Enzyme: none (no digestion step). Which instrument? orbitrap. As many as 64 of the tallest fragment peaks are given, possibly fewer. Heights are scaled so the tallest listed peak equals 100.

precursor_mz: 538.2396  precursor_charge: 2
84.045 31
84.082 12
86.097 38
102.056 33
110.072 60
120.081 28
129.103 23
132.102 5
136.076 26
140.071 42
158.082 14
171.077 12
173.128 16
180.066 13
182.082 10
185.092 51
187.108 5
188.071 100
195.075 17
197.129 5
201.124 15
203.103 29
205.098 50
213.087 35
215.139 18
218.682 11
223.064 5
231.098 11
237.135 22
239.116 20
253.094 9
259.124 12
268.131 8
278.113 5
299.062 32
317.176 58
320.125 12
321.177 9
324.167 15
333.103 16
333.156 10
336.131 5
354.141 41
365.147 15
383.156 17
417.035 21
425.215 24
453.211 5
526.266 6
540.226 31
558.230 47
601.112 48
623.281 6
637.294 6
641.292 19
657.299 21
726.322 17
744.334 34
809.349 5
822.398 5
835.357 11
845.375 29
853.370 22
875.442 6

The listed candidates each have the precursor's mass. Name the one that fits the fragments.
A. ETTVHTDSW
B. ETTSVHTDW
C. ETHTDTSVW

B - ETTSVHTDW. b and y ions matched: 4 for A, 7 for B and 3 for C.

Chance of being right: 0.99
Assigned peaks: 84.045 is imm E-H2O | 102.056 is a1 | 110.072 is imm H | 203.103 is a2 | 205.098 is y1 | 213.087 is b2-H2O | 231.098 is b2 | 320.125 is y2 | 324.167 is int SVH | 336.131 is int HTD-H2O | 354.141 is int HTD | 425.215 is int TSVH | 453.211 is int VHTD | 540.226 is y4-H2O | 558.230 is y4 | 637.294 is b6-H2O | 657.299 is y5 | 726.322 is y6-H2O | 744.334 is y6 | 845.375 is y7 | 853.370 is b8-H2O